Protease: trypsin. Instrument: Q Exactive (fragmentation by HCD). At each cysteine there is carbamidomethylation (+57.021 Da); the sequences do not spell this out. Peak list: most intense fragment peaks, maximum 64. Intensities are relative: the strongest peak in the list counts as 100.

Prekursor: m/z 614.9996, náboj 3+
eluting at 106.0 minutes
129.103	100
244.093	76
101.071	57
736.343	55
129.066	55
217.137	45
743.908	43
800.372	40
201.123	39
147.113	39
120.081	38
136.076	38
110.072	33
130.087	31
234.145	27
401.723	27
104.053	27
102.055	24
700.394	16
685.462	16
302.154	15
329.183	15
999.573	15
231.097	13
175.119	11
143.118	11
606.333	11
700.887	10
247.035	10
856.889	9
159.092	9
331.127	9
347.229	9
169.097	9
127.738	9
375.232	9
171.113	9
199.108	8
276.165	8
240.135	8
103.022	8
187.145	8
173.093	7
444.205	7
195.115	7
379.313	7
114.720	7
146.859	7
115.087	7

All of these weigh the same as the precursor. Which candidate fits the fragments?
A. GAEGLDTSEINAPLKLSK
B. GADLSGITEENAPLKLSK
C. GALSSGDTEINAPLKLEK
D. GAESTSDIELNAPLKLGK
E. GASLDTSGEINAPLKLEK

Choice B (GADLSGITEENAPLKLSK). Count of matched b and y ions: 5 for A, 10 for B, 3 for C, 2 for D and 5 for E.

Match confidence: very strong
Annotation: y_1-H2O at 129.10 | b_3 at 244.09 | a_2 at 101.07 | b_2 at 129.07 | y_14++ at 743.91 | y_1 at 147.11 | y_1-NH3 at 130.09 | y_2 at 234.15 | immonium E at 102.06 | y_13++ at 700.39 | y_6 at 685.46 | y_9 at 999.57 | y_11-H2O++ at 606.33 | y_3 at 347.23 | b_5 at 444.21